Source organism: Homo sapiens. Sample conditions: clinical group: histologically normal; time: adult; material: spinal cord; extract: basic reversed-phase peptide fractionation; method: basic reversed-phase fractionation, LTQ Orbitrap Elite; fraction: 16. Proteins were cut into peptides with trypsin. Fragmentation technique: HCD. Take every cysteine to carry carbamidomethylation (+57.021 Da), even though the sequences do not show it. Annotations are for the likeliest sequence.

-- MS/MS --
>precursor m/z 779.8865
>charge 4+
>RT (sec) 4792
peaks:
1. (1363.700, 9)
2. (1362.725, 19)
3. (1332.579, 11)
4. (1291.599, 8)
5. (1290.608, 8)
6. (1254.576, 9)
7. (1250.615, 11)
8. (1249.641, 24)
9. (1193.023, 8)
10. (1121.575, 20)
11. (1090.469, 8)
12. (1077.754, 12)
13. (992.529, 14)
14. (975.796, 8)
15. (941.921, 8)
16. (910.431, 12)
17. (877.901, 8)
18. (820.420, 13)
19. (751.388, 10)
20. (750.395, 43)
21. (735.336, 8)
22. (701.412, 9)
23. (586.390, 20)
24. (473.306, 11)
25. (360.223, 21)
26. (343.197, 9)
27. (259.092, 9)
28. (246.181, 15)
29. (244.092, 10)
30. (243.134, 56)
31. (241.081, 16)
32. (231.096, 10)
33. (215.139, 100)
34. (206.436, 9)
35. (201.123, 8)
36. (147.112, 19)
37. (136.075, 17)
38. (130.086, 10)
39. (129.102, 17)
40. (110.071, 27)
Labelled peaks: y1 (147.11); y2 (246.18); y3 (360.22); y4 (473.31); y5 (586.39); y6 (701.41); y8 (992.53); y9 (1121.58); y10 (1249.64); y11 (1362.73); y12²⁺ (750.40); b2 (243.13); b15²⁺ (877.90); y1-H2O (129.10); y1-NH3 (130.09); y3-NH3 (343.20); a2 (215.14); internal-SL (201.12); internal-EE-CO (231.10); internal-EE-H2O (241.08); internal-QD (244.09); internal-EE (259.09); imm(H) (110.07); imm(Y) (136.08)
Top hit: LEEEGQ[+0.9840]SLKDEMARHLQEYQDLLNVK
P(correct): 0.75
Competing matches: LEEEGQSLKDEMARHLQ[+0.9840]EYQDLLNVK (0.05); LEEEGQSLKDEMAR[+0.9840]HLQEYQDLLNVK (0.05)
From protein: Glial fibrillary acidic protein (GFAP, P14136); Protein positions: 331-356; Protein's organism: Homo sapiens; Measured neutral mass: 3115.517 Da